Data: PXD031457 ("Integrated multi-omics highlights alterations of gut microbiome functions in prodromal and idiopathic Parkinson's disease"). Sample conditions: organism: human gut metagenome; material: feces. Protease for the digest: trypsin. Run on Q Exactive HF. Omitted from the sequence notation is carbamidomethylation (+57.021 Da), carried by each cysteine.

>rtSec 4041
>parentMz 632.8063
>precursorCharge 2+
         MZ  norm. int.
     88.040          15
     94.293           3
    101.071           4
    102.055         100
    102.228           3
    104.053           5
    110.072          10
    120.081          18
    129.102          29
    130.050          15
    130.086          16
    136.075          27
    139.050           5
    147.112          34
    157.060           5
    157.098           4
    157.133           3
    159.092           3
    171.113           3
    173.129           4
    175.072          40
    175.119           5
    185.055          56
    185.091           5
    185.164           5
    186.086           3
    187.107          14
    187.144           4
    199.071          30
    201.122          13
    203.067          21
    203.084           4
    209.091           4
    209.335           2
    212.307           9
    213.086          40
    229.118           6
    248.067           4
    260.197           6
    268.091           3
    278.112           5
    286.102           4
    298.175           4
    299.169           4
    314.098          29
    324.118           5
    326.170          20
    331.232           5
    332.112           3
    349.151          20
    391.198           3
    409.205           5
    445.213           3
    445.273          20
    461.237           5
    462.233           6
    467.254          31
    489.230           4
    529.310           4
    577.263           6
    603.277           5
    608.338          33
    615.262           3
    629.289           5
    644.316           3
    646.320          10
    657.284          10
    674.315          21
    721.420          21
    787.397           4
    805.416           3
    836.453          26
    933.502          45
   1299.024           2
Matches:
  DSEPDIYNAIK (0.99)
Mods: none
Chemical formula: C55H85N13O21
Calculated monoisotopic mass: 1263.5983 Da
Explained intensity: 76%
Backbone bonds with an ion: 9 of 10
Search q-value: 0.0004
Neutral mass: 1263.598 Da
Residues the ladder does not order: D1-S2
Labelled peaks:
m/z 88.040: a1
m/z 102.055: immonium E
m/z 129.102: y1-H2O
m/z 130.086: y1-NH3
m/z 136.075: immonium Y
m/z 147.112: y1
m/z 175.072: a2
m/z 185.055: b2-H2O
m/z 185.091: internal-PD-CO
m/z 186.086: internal-NA
m/z 201.122: internal-DI-CO
m/z 203.067: b2
m/z 213.086: internal-PD
m/z 229.118: internal-DI
m/z 260.197: y2
m/z 278.112: internal-YN
m/z 299.169: internal-NAI
m/z 314.098: b3-H2O
m/z 326.170: internal-PDI
m/z 331.232: y3
m/z 332.112: b3
m/z 349.151: internal-YNA
m/z 391.198: internal-IYN
m/z 445.273: y4
m/z 462.233: internal-IYNA
m/z 467.254: y8²⁺
m/z 489.230: internal-PDIY
m/z 603.277: internal-PDIYN
m/z 608.338: y5
m/z 657.284: b6
m/z 674.315: internal-PDIYNA
m/z 721.420: y6
m/z 836.453: y7
m/z 933.502: y8